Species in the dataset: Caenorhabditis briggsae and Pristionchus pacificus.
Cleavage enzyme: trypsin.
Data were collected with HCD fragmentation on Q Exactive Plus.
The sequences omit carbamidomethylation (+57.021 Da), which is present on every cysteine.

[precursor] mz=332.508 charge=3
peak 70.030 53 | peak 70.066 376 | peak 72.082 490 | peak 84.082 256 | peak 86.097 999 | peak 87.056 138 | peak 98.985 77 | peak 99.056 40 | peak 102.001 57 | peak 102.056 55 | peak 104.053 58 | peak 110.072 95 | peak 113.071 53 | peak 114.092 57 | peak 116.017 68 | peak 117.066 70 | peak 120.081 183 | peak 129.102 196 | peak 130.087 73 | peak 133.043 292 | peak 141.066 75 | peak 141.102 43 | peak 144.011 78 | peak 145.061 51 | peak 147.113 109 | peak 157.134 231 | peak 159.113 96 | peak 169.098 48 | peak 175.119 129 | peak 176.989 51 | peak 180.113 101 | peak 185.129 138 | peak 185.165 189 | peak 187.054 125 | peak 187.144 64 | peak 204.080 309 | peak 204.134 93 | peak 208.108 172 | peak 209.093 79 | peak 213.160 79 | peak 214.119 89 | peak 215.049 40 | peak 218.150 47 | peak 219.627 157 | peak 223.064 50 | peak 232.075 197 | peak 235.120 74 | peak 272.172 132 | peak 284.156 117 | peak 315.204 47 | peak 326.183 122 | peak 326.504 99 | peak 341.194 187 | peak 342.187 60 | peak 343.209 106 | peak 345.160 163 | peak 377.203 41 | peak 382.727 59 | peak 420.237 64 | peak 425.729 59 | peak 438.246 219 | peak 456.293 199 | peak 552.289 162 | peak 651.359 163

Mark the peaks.
147.11 is y1 +K, 204.13 is y2 +G, 341.19 is y3 +H, 438.25 is y4 +P, 219.63 is y4^2+, 552.29 is y5 +N, 651.36 is y6 +V, 326.18 is y6^2+, 382.73 is y7^2+ +I, 232.08 is b2 +CA, 345.16 is b3 +I, 129.10 is y1-H2O, 130.09 is y1-NH3, 420.24 is y4-H2O, 133.04 is a1, 204.08 is a2, 326.50 is prec-H2O^3+, 157.13 is internal AI-CO, 185.13 is internal AI, 185.17 is internal IV-CO, 213.16 is internal IV, 214.12 is internal VN, 235.12 is internal PH, 70.07 is immonium P, 72.08 is immonium V, 84.08 is immonium K-NH3, 86.10 is immonium L/I, 87.06 is immonium N, 110.07 is immonium H

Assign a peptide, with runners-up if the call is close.
CAIVNPHGK
Confidence: 99%

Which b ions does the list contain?
b2 and b3.

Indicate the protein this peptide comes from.
Ig-like domain-containing protein (L3Y34_012539, A0AAE8ZPG7, Caenorhabditis briggsae), residues 1160 to 1168 (other genes whose proteins hold it: 3).

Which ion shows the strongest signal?
You are looking at immonium L/I at m/z 86.097, which corresponds to the immonium ion of leucine or isoleucine.

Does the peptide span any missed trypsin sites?
The peptide contains none.